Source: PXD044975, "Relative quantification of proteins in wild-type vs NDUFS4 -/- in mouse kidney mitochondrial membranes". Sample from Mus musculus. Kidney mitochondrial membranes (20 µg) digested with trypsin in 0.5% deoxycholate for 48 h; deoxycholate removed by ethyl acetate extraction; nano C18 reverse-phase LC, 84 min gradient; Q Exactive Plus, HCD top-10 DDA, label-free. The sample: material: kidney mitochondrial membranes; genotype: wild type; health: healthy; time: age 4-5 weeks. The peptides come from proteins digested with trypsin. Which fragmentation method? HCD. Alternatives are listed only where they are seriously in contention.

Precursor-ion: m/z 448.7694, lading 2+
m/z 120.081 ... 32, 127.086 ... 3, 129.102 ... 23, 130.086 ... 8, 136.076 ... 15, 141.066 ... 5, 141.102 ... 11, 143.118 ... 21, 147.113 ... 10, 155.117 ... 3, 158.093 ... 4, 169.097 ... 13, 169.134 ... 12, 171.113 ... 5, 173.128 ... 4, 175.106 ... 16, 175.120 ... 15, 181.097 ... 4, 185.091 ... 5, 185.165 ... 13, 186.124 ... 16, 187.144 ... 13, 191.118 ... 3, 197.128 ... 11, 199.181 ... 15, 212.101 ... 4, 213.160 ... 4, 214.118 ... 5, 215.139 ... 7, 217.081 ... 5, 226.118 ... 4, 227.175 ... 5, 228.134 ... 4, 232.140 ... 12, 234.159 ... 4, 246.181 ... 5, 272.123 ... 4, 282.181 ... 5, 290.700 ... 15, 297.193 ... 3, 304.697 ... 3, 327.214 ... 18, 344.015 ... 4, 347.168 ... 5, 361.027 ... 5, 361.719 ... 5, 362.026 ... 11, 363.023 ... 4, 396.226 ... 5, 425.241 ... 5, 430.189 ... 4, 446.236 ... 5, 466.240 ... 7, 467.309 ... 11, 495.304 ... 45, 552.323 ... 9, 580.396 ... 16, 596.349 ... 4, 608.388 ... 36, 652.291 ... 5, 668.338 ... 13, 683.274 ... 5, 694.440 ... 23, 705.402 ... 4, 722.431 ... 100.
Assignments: 175.106 = y2 +VG | 171.113 = b2 +GI | 327.214 = b3 +R | 495.304 = b5 +PA | 608.388 = b6 +I | 304.697 = b6++ | 722.431 = b7 +N | 361.719 = b7++ | 272.123 = y3-NH3 | 705.402 = b7-NH3 | 143.118 = a2 | 467.309 = a5 | 580.396 = a6 | 694.440 = a7 | 282.181 = internal PAI | 396.226 = internal PAIN
Best match: GIRPAINVG [0.95]
Modifications: none; Monoisotopic mass: 895.5240 Da; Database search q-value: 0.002; Specificity: one end was not made by the enzyme; Stretches of unproven order: G1-I2, P4-A5, V8-G9